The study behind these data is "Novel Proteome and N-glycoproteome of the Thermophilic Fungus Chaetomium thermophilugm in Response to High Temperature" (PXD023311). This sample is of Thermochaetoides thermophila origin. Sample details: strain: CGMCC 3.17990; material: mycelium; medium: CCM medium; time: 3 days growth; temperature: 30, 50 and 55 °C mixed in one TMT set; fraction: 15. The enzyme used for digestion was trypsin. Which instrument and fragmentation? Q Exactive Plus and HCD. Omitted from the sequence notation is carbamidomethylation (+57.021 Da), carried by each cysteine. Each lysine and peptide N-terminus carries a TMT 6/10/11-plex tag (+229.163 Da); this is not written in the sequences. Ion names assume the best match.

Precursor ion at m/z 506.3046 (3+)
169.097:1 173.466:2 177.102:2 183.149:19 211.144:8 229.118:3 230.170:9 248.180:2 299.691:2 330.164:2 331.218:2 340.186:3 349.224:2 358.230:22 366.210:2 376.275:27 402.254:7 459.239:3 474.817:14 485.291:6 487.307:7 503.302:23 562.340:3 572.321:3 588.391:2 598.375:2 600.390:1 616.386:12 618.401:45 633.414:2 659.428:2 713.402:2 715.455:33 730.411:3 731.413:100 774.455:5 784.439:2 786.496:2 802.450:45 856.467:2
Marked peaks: y1 376.275 | y3 618.401 | y4 715.455 | y4^2+ 358.230 | y5 786.496 | b1 331.218 | b2 402.254 | b3 503.302 | b4 616.386 | b5 731.413 | b6 802.450 | y2-H2O 487.307 | y3-H2O 600.390 | y4-H2O^2+ 349.224 | b3-H2O 485.291 | b4-H2O 598.375 | b5-H2O 713.402 | b6-H2O 784.439 | a4 588.391 | a6 774.455 | int. AP 169.097 | int. PL-CO 183.149 | int. PL 211.144 | int. LD 229.118 | int. TLD 330.164 | int. PLE 340.186 | cleaved tag 230.170
Proposed peptide: TATLDAPLEK (confidence 99%)
Precursor error: +0.4 ppm
Share of listed intensity explained: 91%
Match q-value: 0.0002
Protein match: alpha-glucosidase (CTHT_0064960, G0SG42)
Position in protein: 807-816
Taxon: Chaetomium thermophilum
Measured neutral mass: 1515.892 Da
Order not shown by the fragments: L8-E9